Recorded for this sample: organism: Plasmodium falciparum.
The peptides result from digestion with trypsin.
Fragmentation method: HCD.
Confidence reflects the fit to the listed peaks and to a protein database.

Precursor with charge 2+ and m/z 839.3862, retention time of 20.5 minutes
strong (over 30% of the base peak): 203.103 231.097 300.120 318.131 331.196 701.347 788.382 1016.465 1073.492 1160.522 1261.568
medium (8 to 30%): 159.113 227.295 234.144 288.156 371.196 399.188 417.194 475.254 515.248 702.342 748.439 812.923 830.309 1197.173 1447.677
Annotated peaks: 234.144 -> y2+ +SK, 331.196 -> y3+ +P, 475.254 -> y5+ +GS, 701.347 -> y7+ +PE, 788.382 -> y8+ +S, 1016.465 -> y10+ +PM, 1073.492 -> y11+ +G, 1160.522 -> y12+ +S, 1261.568 -> y13+ +T, 1447.677 -> y15+ +SV, 231.097 -> b2+ +TE, 318.131 -> b3+ +S, 417.194 -> b4+ +V, 300.120 -> b3-H2O+, 399.188 -> b4-H2O+, 203.103 -> a2+, 288.156 -> int. SVT
Ranked matches: {"TESVTSGPMSPEGSPSK": "99%"}
Mods: none
Mass error: +0.9 ppm
Intensity explained: 86%
Cleavages seen: 11 of 16
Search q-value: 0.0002
Observed mass: 1676.758 Da
Residues whose order the peaks leave open: T1-E2, P8-M9, P11-E12, G13-S14, S16-K17